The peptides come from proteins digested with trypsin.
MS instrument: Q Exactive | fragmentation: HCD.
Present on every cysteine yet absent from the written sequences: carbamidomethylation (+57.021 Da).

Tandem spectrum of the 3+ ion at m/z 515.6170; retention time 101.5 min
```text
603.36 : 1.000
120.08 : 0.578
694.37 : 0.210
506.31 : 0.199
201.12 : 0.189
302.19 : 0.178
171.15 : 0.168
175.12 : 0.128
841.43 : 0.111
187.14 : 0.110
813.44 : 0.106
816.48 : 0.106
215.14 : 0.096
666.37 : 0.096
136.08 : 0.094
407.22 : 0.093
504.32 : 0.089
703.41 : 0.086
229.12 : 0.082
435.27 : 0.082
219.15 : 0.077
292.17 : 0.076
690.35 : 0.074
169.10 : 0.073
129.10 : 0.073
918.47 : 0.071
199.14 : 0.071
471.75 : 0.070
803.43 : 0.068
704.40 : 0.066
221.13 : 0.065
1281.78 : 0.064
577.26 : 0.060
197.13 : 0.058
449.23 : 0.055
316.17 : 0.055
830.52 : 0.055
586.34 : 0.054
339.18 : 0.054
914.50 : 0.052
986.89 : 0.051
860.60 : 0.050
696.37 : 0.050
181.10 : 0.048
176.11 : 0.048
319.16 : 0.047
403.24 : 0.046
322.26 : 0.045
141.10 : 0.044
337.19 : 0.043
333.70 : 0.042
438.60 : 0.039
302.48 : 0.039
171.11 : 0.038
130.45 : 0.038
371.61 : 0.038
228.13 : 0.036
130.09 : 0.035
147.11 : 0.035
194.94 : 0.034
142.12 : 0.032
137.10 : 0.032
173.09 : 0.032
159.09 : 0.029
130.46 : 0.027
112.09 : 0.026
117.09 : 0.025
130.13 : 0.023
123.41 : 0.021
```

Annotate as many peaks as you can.
175.12 y(1); 435.27 y(3); 506.31 y(4); 603.36 y(5); 302.19 y(5)++; 704.40 y(6); 403.24 b(3); 694.37 b(5); 841.43 b(6); 471.75 b(7)++; 586.34 y(5)-NH3; 339.18 b(5)-NH3++; 219.15 a(2); 666.37 a(5); 813.44 a(6); 141.10 internal PA-CO; 169.10 internal PA; 316.17 internal PAF; 112.09 R-NH3 immonium; 120.08 F immonium; 136.08 Y immonium

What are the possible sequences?
FVRYQFTPAFLR
Confidence in the match: almost certain, 99%

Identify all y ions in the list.
y1, y3, y4, y5 and y6.